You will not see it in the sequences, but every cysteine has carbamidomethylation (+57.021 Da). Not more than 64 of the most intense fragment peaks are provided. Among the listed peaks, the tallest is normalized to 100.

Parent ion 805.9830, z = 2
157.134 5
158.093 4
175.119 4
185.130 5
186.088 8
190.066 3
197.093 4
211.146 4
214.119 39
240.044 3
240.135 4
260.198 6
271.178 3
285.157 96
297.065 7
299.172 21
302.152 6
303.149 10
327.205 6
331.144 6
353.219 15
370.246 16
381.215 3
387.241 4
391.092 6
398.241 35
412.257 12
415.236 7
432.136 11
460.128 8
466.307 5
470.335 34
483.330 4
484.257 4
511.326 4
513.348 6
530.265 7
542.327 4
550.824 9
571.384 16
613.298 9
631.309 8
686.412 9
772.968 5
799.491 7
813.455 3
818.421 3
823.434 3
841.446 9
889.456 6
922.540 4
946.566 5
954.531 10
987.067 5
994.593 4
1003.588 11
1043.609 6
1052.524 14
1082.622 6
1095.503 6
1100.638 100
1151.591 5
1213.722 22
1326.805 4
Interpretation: VNAILPGFIDTPIIK
Confidence: firm
Monoisotopic mass: 1609.9443 Da
Backbone bonds with an ion: 11 of 14
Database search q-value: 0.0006
Precursor neutral mass: 1609.951 Da
Order not shown by the fragments: V1-N2, P12-I13, I14-K15
Matched peaks: [(157.134, "int. AI-CO"), (158.093, "int. NA-CO"), (185.130, "int. AI"), (186.088, "int. NA"), (197.093, "b2-NH3"), (211.146, "int. LP"), (214.119, "b2"), (260.198, "y2"), (285.157, "b3"), (299.172, "int. NAI"), (302.152, "int. PGF"), (370.246, "a4"), (381.215, "b4-NH3"), (398.241, "b4"), (412.257, "int. NAIL"), (415.236, "int. LPGF"), (470.335, "y4"), (483.330, "a5"), (511.326, "b5"), (530.265, "int. PGFID"), (550.824, "y10^2"), (571.384, "y5"), (631.309, "int. PGFIDT"), (686.412, "y6"), (799.491, "y7"), (946.566, "y8"), (1003.588, "y9"), (1082.622, "y10-H2O"), (1100.638, "y10"), (1213.722, "y11"), (1326.805, "y12")]

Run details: Sample from Bombyx mori. enzyme=trypsin. Run on Orbitrap Exploris 480, fragmented with HCD.